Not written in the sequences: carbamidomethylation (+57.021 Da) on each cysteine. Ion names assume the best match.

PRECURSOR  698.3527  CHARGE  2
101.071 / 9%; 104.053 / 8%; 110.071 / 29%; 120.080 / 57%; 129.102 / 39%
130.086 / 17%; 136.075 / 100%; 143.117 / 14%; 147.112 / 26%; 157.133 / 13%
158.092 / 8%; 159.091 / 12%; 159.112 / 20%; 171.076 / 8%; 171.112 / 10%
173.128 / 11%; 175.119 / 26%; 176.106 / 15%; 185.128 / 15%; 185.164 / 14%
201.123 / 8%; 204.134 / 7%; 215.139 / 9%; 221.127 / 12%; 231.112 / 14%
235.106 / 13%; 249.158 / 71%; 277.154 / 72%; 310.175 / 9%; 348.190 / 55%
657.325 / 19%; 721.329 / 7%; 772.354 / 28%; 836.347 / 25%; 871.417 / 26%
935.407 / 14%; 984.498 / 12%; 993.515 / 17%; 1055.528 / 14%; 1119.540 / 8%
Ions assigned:
- 101.071: imm(Q)
- 104.053: imm(M)
- 136.075: imm(Y)
- 157.133: int AL-CO
- 158.092: y1-NH3
- 175.119: y1
- 185.128: int AL
- 235.106: int YA
- 249.158: a2
- 277.154: b2
- 348.190: b3
- 657.325: y6-CH4SO
- 721.329: y6
- 772.354: y7-CH4SO
- 836.347: y7
- 871.417: y8-CH4SO
- 935.407: y8
- 1119.540: y10
What it could be:
- IYALVDQAM(ox)AER	almost certain
Chemical formula: C60H98N16O20S | Precursor error: +3.2 ppm | Backbone bonds with an ion: 6 of 11 | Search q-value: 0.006

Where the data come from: Digestion protease: trypsin. The mass spectrometer used for acquisition was Q Exactive. Fragments with a clear isotope pattern were recalculated as singly charged ions.